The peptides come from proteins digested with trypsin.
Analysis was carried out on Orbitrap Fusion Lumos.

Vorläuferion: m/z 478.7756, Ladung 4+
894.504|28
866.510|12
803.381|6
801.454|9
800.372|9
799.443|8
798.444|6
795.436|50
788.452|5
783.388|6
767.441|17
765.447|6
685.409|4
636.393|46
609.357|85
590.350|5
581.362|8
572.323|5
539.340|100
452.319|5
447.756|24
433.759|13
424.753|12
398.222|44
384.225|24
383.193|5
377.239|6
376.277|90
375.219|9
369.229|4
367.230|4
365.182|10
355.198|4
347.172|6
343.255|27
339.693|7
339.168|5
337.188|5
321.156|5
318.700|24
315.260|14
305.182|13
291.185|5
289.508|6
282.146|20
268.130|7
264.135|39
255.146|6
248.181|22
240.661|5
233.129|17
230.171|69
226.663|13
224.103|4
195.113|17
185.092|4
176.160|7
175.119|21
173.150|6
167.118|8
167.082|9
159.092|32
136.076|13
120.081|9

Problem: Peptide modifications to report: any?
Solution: Yes, specifically a TMT 6/10/11-plex tag on the N-terminus and a TMT 6/10/11-plex tag on K12.

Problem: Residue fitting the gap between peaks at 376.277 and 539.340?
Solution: Between the peaks lies a gap of 163.063, matching tyrosine (Y), for which the residue mass is 163.063.

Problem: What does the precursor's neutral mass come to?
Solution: 1911.073 Da = 4 × (m/z − 1.00728).

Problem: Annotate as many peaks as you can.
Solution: 136.08 = imm. Y; 159.09 = imm. W; 167.08 = internal PS-H2O; 167.12 = internal PP-CO; 185.09 = internal PS; 195.11 = internal PP; 230.17 = whole tag; 240.66 = b2++; 264.14 = internal PPS-H2O; 282.15 = internal PPS; 305.18 = b3++; 315.26 = a1; 318.70 = y3++; 343.26 = b1; 376.28 = y1; 383.19 = internal PPST; 398.22 = b4++; 447.76 = b5++; 452.32 = a2; 539.34 = y2; 581.36 = a3; 609.36 = b3; 636.39 = y3; 767.44 = a4; 795.44 = b4; 866.51 = a5; 894.50 = b5

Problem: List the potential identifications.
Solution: [TMT6plex]-IHEWVPPSTPYK[TMT6plex]
How sure: near certain

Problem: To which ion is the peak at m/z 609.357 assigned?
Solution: Identity of m/z 609.357: b3 - the first 3 residues (IHE), charge 1+.